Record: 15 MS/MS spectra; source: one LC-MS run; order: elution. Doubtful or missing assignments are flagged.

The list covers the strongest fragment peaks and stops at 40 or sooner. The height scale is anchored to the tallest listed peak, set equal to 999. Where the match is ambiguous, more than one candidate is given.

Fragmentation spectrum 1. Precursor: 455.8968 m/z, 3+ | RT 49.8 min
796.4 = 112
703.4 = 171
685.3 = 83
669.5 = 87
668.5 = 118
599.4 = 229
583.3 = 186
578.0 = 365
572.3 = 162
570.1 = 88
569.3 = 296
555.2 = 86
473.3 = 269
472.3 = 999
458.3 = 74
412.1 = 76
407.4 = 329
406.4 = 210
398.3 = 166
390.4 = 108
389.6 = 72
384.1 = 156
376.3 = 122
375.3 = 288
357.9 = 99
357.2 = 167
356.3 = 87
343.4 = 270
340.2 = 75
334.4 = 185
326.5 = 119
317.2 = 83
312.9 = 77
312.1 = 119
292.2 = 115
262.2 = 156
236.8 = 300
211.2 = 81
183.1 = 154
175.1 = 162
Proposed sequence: LNRTNS(+79.97)QPLSR
Confidence in the match: 0.70
Also possible: LNRT(+79.97)NSQPLSR (prob. 0.30)
The doubt is over which residue is modified.
Protein's organism: Saccharomyces cerevisiae
Peak labels, taking the likeliest candidate:
y1: 175.1
y4^2: 236.8
y2: 262.2
a3: 356.3
y4: 472.3
y4+i: 473.3
y10-H3PO4^2: 578.0
b5: 599.4

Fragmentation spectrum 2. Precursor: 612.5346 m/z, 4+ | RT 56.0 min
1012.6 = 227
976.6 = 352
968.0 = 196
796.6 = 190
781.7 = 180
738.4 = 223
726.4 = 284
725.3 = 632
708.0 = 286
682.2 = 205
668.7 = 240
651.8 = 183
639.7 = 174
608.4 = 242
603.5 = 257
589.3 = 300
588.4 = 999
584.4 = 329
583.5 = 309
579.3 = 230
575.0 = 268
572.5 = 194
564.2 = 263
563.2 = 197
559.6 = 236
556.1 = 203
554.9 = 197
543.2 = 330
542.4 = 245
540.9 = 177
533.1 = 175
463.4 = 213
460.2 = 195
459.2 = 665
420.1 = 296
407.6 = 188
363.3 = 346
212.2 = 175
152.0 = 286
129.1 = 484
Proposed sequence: KTS(+79.97)VSTNAENDHASSLHEGNLR
Confidence in the match: 0.30
Also possible: KT(+79.97)SVSTNAENDHASSLHEGNLR (prob. 0.30); KTSVS(+79.97)TNAENDHASSLHEGNLR (prob. 0.20); KTSVST(+79.97)NAENDHASSLHEGNLR (prob. 0.15)
The doubt is over which residue is modified.
Protein's organism: Saccharomyces cerevisiae
Peak labels, taking the likeliest candidate:
b2-H2O: 212.2
y6^2: 363.3
y11^3: 407.6
y4: 459.2
y4+i: 460.2
y8^2: 463.4
y10^2 or b16-H3PO4^3: 542.4
b16^3: 575.0
b5: 583.5
precursor-H2O^4: 608.4
y12^2: 668.7
y6 or y13^2: 725.3
b15-H2O^2: 796.6
y18^2: 976.6
y9: 1012.6

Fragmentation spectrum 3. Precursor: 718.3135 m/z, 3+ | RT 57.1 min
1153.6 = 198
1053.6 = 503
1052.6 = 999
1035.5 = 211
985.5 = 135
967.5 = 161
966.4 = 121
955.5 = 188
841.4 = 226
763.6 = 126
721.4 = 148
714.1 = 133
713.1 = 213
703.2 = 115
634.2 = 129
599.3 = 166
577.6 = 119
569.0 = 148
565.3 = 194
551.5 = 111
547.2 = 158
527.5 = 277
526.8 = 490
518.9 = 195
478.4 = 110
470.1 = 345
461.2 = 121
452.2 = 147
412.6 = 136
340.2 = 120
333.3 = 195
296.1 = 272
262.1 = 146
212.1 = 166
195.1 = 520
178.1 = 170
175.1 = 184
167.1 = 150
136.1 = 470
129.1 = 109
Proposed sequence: GHTSS(+79.97)ISSYTPNQNEHASR
Confidence in the match: 0.40
Also possible: GHTS(+79.97)SISSYTPNQNEHASR (prob. 0.35); GHTSSIS(+79.97)SYTPNQNEHASR (prob. 0.05); GHTSSISS(+79.97)YTPNQNEHASR (prob. 0.05)
The doubt is over which residue is modified.
Protein's organism: Saccharomyces cerevisiae
Peak labels, taking the likeliest candidate:
imm Y: 136.1
a2 or y3^2: 167.1
y1: 175.1
b2: 195.1
y2: 262.1
b3: 296.1
y3: 333.3
y4: 470.1
y8^2: 478.4
y9^2: 526.8
b10^2: 551.5
b6-H3PO4: 565.3
y10^2: 577.6
y5: 599.3
y6: 713.1
y7: 841.4
y8: 955.5
y9: 1052.6
y9+i: 1053.6
y10: 1153.6

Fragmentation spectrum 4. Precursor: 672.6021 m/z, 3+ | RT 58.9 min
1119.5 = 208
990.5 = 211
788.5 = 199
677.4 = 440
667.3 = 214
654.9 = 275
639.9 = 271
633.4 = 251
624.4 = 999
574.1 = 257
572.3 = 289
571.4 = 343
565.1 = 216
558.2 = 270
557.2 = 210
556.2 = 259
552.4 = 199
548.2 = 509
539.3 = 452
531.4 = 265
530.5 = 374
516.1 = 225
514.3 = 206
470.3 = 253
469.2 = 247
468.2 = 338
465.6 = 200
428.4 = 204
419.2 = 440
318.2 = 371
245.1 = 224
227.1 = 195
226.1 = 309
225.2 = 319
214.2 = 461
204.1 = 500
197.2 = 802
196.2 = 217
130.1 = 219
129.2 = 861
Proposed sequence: QIEDAQNES(+79.97)DEEETNGK
Confidence in the match: 0.99
Monoisotopic mass: 2014.7641 Da; Precursor mass error: +10.1 ppm; Matched intensity: 40%; Bonds covered: 4 of 16; Protein's organism: Saccharomyces cerevisiae
Peak labels:
y1-H2O: 129.2
y2: 204.1
a2: 214.2
b2-NH3: 225.2
y3: 318.2
y4: 419.2
b4-H2O: 468.2
b9-H2O^2 or b5-H2O: 539.3
y5 or b9^2: 548.2
b6-H2O: 667.3
y6: 677.4
y9-H3PO4: 990.5
y10-H3PO4: 1119.5

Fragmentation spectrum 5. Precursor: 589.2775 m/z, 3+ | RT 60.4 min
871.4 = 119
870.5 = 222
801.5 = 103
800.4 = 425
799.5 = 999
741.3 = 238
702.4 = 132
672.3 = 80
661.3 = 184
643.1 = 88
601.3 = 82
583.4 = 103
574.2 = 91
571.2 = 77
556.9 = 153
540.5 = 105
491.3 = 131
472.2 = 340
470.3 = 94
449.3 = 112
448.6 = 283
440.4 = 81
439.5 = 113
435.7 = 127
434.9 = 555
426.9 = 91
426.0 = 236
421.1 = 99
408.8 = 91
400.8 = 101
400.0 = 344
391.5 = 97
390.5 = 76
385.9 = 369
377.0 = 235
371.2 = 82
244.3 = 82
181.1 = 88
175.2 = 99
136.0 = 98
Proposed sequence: RSS(+79.97)FNSHAPTEPISR
Confidence in the match: 0.65
Also possible: RS(+79.97)SFNSHAPTEPISR (prob. 0.30)
The doubt is over which residue is modified.
Protein's organism: Saccharomyces cerevisiae
Peak labels, taking the likeliest candidate:
y1: 175.2
b2: 244.3
y7^2 or b7-H3PO4^2: 400.0
b7^2: 448.6
y4: 472.2
precursor-H3PO4^3: 556.9
b5-H3PO4 or b10-H2O^2: 574.2
y5: 601.3
b6-H3PO4: 661.3
b5: 672.3
y6: 702.4
b6-H2O: 741.3
y7: 799.5
y7+i: 800.4
y8: 870.5
y8+i: 871.4

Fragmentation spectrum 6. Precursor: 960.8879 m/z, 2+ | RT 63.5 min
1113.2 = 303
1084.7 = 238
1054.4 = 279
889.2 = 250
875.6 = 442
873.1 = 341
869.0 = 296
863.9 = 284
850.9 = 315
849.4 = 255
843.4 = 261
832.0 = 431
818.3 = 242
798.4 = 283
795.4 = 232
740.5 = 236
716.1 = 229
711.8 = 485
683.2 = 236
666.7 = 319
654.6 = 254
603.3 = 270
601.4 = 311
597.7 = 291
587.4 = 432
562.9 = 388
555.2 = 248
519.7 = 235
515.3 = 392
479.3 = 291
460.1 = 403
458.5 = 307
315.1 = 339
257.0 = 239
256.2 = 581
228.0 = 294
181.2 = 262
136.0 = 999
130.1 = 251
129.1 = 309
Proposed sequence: S(+79.97)GESSNSDAMGKDDDVVK
Confidence in the match: 0.45
Also possible: SGES(+79.97)SNSDAMGKDDDVVK (prob. 0.20); SGESSNS(+79.97)DAMGKDDDVVK (prob. 0.15); SGESS(+79.97)NSDAMGKDDDVVK (prob. 0.10)
The doubt is over which residue is modified.
Protein's organism: Saccharomyces cerevisiae
Peak labels, taking the likeliest candidate:
y1-H2O: 129.1
b3-H3PO4: 256.2
y4: 460.1
y7: 818.3
y16^2: 849.4
y8: 875.6

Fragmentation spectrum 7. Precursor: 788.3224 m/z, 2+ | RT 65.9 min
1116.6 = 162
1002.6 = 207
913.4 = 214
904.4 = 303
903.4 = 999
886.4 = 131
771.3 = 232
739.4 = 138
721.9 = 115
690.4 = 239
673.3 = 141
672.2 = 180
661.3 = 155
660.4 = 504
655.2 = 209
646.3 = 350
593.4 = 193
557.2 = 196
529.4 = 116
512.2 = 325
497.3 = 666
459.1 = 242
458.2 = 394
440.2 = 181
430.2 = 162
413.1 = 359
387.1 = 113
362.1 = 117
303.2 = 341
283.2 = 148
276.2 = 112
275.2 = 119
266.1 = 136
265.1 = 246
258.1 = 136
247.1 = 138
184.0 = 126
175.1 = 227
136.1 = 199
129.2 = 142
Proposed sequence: EYS(+79.97)NVDQYGHQR
Confidence in the match: 0.99
Monoisotopic mass: 1574.6151 Da; Precursor mass error: +9.6 ppm; Matched intensity: 63%; Bonds covered: 8 of 11; Protein's organism: Saccharomyces cerevisiae
Peak labels:
imm Y: 136.1
y1: 175.1
a2: 265.1
b2-H2O: 275.2
y2: 303.2
b3-H3PO4: 362.1
y3: 440.2
y4: 497.3
b4-NH3: 557.2
y10-H3PO4^2: 593.4
b5-H2O: 655.2
y5: 660.4
y5+i: 661.3
b5: 673.3
b6-H3PO4: 690.4
precursor-H3PO4^2: 739.4
b6-NH3 or y6-NH3: 771.3
y7-NH3: 886.4
y7: 903.4
y7+i: 904.4
y8: 1002.6
y9: 1116.6

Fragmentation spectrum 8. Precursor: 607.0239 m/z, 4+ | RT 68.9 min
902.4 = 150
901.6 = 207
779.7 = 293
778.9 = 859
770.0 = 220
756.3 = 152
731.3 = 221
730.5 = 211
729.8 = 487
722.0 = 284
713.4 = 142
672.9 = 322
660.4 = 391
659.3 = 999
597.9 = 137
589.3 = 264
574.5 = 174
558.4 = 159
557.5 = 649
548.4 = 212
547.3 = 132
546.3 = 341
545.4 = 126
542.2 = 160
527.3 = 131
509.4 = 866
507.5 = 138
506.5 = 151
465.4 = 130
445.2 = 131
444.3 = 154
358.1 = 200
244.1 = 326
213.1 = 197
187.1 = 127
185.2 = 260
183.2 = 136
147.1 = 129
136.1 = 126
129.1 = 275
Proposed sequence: KNDDS(+79.97)ADERESDNPILTSNPK
Confidence in the match: 0.55
Also possible: KNDDSADERES(+79.97)DNPILTSNPK (prob. 0.40)
The doubt is over which residue is modified.
Protein's organism: Saccharomyces cerevisiae
Peak labels, taking the likeliest candidate:
y1-H2O: 129.1
y1: 147.1
y2: 244.1
b3 or y3: 358.1
b5-H3PO4: 542.2
y5: 546.3
y5+i: 547.3
y6: 659.3
y6+i: 660.4
b12-H3PO4^2: 672.9
b12^2: 722.0
b13-H3PO4^2: 729.8
b13^2: 778.9

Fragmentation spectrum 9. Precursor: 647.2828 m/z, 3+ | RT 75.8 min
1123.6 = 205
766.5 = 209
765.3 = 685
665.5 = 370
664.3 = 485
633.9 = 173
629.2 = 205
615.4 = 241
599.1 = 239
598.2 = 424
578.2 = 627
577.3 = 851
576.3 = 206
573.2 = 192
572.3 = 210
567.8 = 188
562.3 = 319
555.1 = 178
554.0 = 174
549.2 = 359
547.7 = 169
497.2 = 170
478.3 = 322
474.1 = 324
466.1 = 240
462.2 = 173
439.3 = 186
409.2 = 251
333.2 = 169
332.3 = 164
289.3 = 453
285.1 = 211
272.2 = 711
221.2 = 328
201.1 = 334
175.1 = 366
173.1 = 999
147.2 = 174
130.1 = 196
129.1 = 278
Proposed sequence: SLSS(+79.97)QSFDNETSPAHPR
Confidence in the match: 0.40
Also possible: SLS(+79.97)SQSFDNETSPAHPR (prob. 0.30); SLSSQS(+79.97)FDNETSPAHPR (prob. 0.20)
The doubt is over which residue is modified.
Protein's organism: Saccharomyces cerevisiae
Peak labels, taking the likeliest candidate:
a2: 173.1
y1: 175.1
b2: 201.1
y2: 272.2
y5^2: 289.3
y3: 409.2
y4-H2O: 462.2
a5: 555.1
y10^2: 562.3
b6-H3PO4: 572.3
y5: 577.3
y6: 664.3
y7: 765.3
y10: 1123.6

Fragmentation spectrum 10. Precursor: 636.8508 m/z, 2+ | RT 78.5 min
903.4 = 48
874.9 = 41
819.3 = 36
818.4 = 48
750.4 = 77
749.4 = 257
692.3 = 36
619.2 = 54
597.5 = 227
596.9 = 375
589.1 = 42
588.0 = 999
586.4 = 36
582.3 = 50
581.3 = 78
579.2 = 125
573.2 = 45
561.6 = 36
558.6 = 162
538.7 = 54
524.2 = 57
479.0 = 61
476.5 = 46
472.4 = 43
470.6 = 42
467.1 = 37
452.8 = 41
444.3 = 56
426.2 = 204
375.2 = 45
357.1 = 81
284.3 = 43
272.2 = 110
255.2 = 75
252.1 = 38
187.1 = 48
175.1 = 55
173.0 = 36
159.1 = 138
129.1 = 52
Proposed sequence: SLRS(+79.97)PAPIVPR
Confidence in the match: 0.98
Monoisotopic mass: 1271.6751 Da; Precursor mass error: +9.4 ppm; Matched intensity: 53%; Bonds covered: 5 of 10; Protein's organism: Saccharomyces cerevisiae
Peak labels:
a2: 173.0
y1: 175.1
y2-NH3: 255.2
y2: 272.2
b3: 357.1
y7^2: 375.2
b4-H3PO4: 426.2
b4: 524.2
y5: 581.3
precursor-H3PO4^2: 588.0
b6: 692.3
y7: 749.4
y7+i: 750.4
y8-H3PO4: 818.4
b9-H3PO4: 903.4

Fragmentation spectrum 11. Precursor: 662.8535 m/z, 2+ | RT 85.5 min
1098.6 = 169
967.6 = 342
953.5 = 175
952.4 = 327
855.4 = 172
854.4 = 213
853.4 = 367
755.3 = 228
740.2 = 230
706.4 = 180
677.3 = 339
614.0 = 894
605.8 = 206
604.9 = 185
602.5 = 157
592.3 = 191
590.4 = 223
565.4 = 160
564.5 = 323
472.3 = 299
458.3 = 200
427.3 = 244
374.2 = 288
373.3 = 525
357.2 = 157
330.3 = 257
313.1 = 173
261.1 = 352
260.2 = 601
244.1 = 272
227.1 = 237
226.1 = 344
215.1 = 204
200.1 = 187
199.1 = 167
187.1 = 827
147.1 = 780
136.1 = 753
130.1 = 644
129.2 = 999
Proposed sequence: KDS(+79.97)NTNIVLLK
Confidence in the match: 0.80
Also possible: KDSNT(+79.97)NIVLLK (prob. 0.20)
The doubt is over which residue is modified.
Protein's organism: Saccharomyces cerevisiae
Peak labels, taking the likeliest candidate:
y1-H2O: 129.2
y1: 147.1
b2-H2O: 226.1
b2: 244.1
y2: 260.2
b3-H3PO4: 313.1
y3: 373.3
b7^2 or b4-H3PO4: 427.3
y4: 472.3
precursor-H3PO4^2: 614.0
b6: 740.2
b7-H3PO4: 755.3
b7: 853.4
b8: 952.4
b8+i: 953.5
b9-H3PO4: 967.6
y10-H3PO4: 1098.6

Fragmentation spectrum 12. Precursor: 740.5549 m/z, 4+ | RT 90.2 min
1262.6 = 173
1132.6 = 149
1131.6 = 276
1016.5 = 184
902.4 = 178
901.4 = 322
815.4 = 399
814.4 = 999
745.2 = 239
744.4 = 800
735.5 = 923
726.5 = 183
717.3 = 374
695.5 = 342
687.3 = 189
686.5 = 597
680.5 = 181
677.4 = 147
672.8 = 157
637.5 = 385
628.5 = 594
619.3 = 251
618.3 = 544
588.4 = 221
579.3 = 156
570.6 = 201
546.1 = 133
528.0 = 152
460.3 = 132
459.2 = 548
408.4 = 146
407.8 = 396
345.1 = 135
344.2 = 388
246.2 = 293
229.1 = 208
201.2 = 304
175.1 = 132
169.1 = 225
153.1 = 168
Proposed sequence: ESVHNHS(+79.97)DGDDVDIPMDDSPVNEEAR
Confidence in the match: 0.70
Also possible: ES(+79.97)VHNHSDGDDVDIPMDDSPVNEEAR (prob. 0.30)
The doubt is over which residue is modified.
Protein's organism: Saccharomyces cerevisiae
Peak labels, taking the likeliest candidate:
y1: 175.1
y2-NH3: 229.1
y2: 246.2
y7^2: 407.8
b11-H3PO4^2: 588.4
y5: 618.3
y5+i: 619.3
b11^2: 637.5
y12^2: 680.5
b13-H3PO4^2: 695.5
y6: 717.3
b13^2: 744.4
y7: 814.4
y7+i: 815.4
y8: 901.4
y8+i: 902.4
y9: 1016.5
y10: 1131.6
y10+i: 1132.6
y11: 1262.6

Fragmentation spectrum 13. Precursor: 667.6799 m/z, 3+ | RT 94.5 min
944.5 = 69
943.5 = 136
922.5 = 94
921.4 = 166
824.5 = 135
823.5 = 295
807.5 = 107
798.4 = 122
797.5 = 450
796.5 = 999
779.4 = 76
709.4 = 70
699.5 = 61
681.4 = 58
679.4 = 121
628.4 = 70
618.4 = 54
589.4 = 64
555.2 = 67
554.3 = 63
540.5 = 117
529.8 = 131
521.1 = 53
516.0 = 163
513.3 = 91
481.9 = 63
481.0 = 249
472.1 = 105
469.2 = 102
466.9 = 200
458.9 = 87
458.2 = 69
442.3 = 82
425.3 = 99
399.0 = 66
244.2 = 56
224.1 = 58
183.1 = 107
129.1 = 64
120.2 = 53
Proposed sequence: RSVST(+79.97)PVNHFPASVPGLR
Confidence in the match: 0.60
Also possible: RSVS(+79.97)TPVNHFPASVPGLR (prob. 0.30); RS(+79.97)VSTPVNHFPASVPGLR (prob. 0.05)
The doubt is over which residue is modified.
Protein's organism: Saccharomyces cerevisiae
Peak labels, taking the likeliest candidate:
imm F: 120.2
a1: 129.1
b2: 244.2
y4-NH3: 425.3
y4: 442.3
y9^2: 472.1
b9-H3PO4^2: 481.0
b5-H3PO4: 513.3
b9^2: 529.8
b10-H3PO4^2: 554.3
y6: 628.4
y7-H2O: 681.4
y7: 699.5
b7-H3PO4: 709.4
y8: 796.5
y8+i: 797.5
b7: 807.5
b8-H3PO4: 823.5
b8-H3PO4+i: 824.5
b8: 921.4
b8+i: 922.5
y9: 943.5
y9+i: 944.5

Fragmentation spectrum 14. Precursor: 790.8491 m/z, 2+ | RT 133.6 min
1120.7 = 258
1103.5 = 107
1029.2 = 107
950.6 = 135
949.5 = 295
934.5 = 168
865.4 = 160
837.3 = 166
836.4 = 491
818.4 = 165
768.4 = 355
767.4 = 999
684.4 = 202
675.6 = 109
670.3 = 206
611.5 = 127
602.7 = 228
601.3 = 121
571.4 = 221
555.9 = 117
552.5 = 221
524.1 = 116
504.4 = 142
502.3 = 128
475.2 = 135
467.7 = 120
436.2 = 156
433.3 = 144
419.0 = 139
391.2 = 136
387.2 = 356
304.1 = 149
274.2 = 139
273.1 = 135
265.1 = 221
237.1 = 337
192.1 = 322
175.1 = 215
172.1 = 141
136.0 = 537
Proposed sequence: YTGNLS(+79.97)PVS(+79.97)DIVR
Confidence in the match: 0.99
Monoisotopic mass: 1579.6685 Da; Precursor mass error: +9.6 ppm; Matched intensity: 43%; Bonds covered: 7 of 12; Protein's organism: Saccharomyces cerevisiae
Peak labels:
y1: 175.1
a2: 237.1
b2: 265.1
y2: 274.2
b3-H2O: 304.1
y3: 387.2
y7^2: 433.3
b4: 436.2
y8-H3PO4^2: 467.7
y4: 502.3
y5-H3PO4: 571.4
y6-H3PO4: 670.3
y7-H3PO4: 767.4
y7: 865.4
y8-H3PO4: 934.5

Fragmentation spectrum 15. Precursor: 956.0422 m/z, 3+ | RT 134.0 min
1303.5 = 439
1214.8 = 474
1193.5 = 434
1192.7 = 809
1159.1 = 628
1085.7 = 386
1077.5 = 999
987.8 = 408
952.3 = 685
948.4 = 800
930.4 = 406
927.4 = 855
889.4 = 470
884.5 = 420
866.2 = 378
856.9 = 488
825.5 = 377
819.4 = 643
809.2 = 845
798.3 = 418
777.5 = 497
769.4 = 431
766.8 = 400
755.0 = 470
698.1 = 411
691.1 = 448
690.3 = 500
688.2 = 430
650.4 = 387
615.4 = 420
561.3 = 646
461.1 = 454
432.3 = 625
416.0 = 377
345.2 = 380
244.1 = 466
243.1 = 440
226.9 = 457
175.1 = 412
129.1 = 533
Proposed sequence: QDS(+79.97)TSKLEDFFS(+79.97)EDEEEEESGLR
Confidence in the match: 0.30
Also possible: QDSTS(+79.97)KLEDFFS(+79.97)EDEEEEESGLR (prob. 0.25); QDS(+79.97)TS(+79.97)KLEDFFSEDEEEEESGLR (prob. 0.15); QDST(+79.97)SKLEDFFS(+79.97)EDEEEEESGLR (prob. 0.10)
The doubt is over which residue is modified.
Peak labels, taking the likeliest candidate:
y1: 175.1
b2: 244.1
y3: 345.2
y4: 432.3
y5: 561.3
y6: 690.3
y7: 819.4
y8: 948.4
y9: 1077.5
y10: 1192.7
y10+i: 1193.5

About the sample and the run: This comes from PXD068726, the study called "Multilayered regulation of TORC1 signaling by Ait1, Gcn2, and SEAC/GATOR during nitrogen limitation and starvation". The biological source of the sample is Saccharomyces cerevisiae. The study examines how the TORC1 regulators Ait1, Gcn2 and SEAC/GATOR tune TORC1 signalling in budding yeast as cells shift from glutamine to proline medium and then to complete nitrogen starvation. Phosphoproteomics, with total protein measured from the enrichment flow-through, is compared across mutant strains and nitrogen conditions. Digested with trypsin. The instrument was Orbitrap Fusion Lumos. Low-resolution MS/MS; allow 0.5 m/z on fragment masses.